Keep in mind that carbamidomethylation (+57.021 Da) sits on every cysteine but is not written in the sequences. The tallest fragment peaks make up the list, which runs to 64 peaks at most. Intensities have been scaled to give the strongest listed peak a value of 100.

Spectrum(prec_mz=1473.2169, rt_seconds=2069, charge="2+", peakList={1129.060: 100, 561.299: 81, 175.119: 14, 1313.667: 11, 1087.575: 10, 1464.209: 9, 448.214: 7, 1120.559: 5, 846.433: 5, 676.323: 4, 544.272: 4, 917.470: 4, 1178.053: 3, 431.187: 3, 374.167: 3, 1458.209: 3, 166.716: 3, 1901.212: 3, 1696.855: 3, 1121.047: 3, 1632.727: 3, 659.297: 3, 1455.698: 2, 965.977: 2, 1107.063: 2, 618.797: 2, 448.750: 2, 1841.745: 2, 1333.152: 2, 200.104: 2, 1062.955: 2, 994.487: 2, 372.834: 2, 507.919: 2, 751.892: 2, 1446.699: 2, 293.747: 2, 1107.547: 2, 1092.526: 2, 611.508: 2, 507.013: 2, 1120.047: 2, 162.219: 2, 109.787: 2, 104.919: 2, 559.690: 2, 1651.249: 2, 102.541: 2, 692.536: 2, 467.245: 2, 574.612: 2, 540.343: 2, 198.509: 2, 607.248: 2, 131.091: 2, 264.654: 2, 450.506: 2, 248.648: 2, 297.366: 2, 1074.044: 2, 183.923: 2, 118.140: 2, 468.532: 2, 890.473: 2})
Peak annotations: 175.119 (y1 +R); 448.214 (y4 +GSE); 561.299 (y5 +I); 676.323 (y6 +D); 846.433 (y8 +AV); 917.470 (y9 +A); 1087.575 (y11 +GL); 1313.667 (y13 +PE); 1129.060 (y24^2); 374.167 (b4); 431.187 (y4-NH3); 544.272 (y5-NH3); 659.297 (y6-NH3); 1696.855 (y17-H2O); 1120.047 (y24-H2O^2); 1178.053 (y25-NH3^2); 1464.209 (precursor-H2O^2); 200.104 (internal AQ)
Potential peptides:
* SSAQLSDGNVGSGATGSRPEGLAAVDIGSER | high
Chemical formula: C118H197N39O49
Calculated mass: 2944.4122 Da
Bond coverage: 10 of 30
Protein's organism: Homo sapiens
Order not fixed by the main ion series: S1-Q4, L5-D7, G8-R18, P19-E20, G21-L22, A24-V25, G28-E30

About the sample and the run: The material is from Homo sapiens. Experimental condition: clinical group: histologically normal; time: adult; material: esophagus; extract: basic reversed-phase peptide fractionation; method: basic reversed-phase fractionation, LTQ Orbitrap Velos; fraction: 13. Peptides were generated by digestion with trypsin. Ion dissociation was performed by HCD.